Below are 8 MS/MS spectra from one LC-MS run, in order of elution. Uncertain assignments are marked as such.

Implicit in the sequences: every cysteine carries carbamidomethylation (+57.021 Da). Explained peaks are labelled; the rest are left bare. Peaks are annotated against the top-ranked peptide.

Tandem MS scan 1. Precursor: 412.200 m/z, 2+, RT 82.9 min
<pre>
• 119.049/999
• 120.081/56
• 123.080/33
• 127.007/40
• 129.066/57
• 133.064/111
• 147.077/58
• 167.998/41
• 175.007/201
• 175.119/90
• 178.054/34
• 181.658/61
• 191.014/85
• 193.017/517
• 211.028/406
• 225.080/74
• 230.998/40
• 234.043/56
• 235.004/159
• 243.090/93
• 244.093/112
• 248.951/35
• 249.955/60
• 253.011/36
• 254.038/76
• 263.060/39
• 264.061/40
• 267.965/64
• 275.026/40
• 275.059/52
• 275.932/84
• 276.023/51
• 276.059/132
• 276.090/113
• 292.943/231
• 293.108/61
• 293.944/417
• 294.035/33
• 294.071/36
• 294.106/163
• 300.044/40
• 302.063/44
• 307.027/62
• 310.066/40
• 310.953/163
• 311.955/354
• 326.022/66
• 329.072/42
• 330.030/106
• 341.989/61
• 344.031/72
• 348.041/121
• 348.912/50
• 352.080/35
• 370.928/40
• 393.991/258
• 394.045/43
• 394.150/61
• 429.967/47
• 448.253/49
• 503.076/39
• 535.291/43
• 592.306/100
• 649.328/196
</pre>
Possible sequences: no confident match
Observed mass: 822.385 Da

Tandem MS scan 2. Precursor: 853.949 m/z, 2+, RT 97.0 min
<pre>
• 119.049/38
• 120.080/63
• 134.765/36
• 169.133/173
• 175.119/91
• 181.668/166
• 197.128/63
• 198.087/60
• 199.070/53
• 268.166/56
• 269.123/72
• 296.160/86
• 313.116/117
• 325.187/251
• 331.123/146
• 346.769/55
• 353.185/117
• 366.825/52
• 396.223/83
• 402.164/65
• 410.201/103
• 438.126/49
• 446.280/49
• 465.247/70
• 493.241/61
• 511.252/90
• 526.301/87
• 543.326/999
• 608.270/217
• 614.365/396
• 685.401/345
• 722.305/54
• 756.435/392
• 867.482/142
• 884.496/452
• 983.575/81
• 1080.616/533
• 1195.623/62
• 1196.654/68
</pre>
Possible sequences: unassigned
Observed mass: 1705.883 Da

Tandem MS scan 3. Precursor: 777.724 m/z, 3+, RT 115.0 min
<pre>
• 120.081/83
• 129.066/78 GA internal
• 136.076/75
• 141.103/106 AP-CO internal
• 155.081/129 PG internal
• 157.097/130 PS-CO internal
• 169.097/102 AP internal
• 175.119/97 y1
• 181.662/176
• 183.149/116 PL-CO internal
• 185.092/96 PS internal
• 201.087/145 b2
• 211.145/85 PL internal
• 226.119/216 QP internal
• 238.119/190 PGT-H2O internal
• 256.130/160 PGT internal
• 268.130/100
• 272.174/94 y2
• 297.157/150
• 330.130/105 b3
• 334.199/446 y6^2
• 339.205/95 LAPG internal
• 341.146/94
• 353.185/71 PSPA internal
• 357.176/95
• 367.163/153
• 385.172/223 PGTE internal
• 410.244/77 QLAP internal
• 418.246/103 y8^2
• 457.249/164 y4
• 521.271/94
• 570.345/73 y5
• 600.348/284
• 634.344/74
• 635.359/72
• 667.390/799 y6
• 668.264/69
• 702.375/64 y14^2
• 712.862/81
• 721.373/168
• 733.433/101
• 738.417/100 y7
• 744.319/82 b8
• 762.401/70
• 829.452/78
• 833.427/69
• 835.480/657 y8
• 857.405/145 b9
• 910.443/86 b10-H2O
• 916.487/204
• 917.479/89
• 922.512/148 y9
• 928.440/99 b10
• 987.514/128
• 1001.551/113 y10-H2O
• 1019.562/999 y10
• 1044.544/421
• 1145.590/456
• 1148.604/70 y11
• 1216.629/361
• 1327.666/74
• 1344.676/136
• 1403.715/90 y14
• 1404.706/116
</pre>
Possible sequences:
  AEEASGAQLAPGTEPSPAPLGQPR	99%
Molecular formula: C99H159N29O36; Bond coverage: 15 of 23; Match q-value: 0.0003; Observed mass: 2330.150 Da; Residues whose order the peaks leave open: A1-E2, A4-Q8, P11-T13, G21-Q22

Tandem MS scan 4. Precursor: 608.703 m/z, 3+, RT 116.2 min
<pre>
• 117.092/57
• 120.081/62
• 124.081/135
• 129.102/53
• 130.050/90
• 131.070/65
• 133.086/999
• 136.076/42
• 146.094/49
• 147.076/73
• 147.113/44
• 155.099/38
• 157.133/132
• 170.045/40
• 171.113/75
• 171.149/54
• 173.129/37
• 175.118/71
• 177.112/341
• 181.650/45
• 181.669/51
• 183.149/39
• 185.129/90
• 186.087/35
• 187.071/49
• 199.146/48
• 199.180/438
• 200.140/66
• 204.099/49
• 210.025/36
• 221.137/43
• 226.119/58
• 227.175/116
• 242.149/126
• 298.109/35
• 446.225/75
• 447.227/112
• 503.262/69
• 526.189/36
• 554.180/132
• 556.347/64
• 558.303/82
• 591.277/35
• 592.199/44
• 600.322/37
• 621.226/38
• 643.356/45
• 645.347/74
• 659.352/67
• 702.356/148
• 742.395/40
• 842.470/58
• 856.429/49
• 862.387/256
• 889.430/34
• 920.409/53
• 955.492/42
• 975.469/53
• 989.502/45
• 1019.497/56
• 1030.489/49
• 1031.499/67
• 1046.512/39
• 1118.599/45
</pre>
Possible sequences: unknown
Observed mass: 1823.087 Da

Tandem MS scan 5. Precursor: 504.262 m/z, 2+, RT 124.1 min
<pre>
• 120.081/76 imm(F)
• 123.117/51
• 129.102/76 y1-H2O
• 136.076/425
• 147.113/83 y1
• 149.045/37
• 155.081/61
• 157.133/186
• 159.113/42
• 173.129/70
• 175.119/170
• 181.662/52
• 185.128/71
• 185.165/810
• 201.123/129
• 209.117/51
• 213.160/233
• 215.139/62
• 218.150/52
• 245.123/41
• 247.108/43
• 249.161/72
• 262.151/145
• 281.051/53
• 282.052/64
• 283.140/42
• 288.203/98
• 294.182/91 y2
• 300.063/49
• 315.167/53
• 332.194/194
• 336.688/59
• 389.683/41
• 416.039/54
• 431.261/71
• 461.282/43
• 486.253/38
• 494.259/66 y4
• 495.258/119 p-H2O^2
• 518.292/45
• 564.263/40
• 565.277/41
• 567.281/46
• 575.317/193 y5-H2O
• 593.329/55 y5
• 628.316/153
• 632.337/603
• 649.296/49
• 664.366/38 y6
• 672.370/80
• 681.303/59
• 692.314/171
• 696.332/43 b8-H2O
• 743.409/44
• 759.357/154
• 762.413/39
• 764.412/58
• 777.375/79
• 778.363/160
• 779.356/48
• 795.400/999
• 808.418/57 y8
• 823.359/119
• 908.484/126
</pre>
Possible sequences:
  QAGSAVAEFK	90%
Molecular formula: C44H70N12O15; Bond coverage: 6 of 9; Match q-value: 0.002; Observed mass: 1006.509 Da; Residues whose order the peaks leave open: Q1-A2, G3-S4, A7-E8
Further peaks fit a co-eluting peptide: VLYGGSVNAK [z=2] - 213.160 is b2, 218.150 is y2, 332.194 is y3, 431.261 is y4, 518.292 is y5, 632.337 is y7, 795.400 is y8, 908.484 is y9

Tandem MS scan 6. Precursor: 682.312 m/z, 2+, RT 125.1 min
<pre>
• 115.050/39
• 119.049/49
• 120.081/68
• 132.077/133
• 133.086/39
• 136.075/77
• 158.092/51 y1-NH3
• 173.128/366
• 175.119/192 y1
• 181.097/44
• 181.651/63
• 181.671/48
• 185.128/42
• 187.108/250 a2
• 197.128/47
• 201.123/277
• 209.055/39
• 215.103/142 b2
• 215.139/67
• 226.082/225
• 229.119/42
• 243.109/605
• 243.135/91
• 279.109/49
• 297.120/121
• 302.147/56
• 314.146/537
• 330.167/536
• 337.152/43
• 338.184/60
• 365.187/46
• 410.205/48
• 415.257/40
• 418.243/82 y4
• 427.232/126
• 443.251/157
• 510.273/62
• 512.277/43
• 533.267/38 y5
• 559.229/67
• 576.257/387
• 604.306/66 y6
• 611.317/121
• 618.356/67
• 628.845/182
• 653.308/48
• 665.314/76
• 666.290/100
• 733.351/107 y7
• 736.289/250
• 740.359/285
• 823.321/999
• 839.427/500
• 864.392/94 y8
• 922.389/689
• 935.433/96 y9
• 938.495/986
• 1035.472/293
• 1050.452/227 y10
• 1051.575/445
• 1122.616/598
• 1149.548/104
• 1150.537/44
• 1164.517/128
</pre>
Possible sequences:
  DVVDAMEADSGVR	90%
Molecular formula: C54H90N16O23S; Bond coverage: 9 of 12; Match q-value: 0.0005; Observed mass: 1362.609 Da; Residues whose order the peaks leave open: D1-V2, S10-V12
Further peaks fit a co-eluting peptide: NQAIVVETTAYR [z=2] - 243.109 is b2, 314.146 is b3, 338.184 is y2, 427.232 is b4, 611.317 is y5, 740.359 is y6, 839.427 is y7, 938.495 is y8, 1051.575 is y9, 1122.616 is y10

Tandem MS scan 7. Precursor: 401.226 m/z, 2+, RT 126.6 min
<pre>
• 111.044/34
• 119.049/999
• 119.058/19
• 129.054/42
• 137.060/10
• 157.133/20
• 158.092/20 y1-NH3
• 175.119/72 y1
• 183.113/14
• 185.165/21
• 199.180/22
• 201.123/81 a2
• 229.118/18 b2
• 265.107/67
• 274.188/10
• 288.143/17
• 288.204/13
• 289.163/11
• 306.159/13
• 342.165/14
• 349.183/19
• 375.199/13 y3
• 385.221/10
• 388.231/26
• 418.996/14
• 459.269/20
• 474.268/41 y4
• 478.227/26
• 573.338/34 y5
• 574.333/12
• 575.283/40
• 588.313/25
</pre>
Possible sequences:
  DLVVAER	70%
Observed mass: 800.437 Da

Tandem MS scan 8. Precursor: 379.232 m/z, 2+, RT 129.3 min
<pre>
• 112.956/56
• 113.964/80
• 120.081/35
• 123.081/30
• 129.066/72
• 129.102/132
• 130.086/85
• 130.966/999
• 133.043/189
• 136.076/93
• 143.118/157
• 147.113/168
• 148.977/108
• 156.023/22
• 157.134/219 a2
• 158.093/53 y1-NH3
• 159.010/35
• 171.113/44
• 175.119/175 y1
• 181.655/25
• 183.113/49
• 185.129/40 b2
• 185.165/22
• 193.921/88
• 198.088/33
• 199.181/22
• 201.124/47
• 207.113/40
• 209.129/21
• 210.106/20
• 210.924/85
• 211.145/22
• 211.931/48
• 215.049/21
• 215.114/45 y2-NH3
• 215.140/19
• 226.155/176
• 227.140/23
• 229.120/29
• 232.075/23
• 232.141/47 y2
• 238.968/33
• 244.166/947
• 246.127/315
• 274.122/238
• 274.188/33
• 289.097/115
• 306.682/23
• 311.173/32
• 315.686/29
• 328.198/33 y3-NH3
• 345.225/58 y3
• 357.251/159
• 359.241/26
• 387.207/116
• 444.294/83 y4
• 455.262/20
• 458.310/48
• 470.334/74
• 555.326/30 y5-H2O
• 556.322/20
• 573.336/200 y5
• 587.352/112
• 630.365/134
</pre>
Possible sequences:
  AIEVIGR	85%
Molecular formula: C33H60N10O10; Bond coverage: 5 of 6; Observed mass: 756.449 Da; Residues whose order the peaks leave open: A1-I2
Further peaks fit a co-eluting peptide: GACLLPK [z=2] - 129.066 is b2, 147.113 is y1, 244.166 is y2, 289.097 is b3, 357.251 is y3, 470.334 is y4, 630.365 is y5

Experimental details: Taxon: Mycobacterium tuberculosis H37Rv. The study uses induction of the ribosome-stalling toxin VapC4 in Mycobacterium tuberculosis to find newly synthesized proteins and help annotate open reading frames. A vapC4 expression plasmid was induced (or not) with anhydrotetracycline in a parental strain and a vapBC4 deletion strain, and nascent proteins were labelled and enriched. Cleaved with trypsin. The spectra were recorded on Orbitrap Eclipse.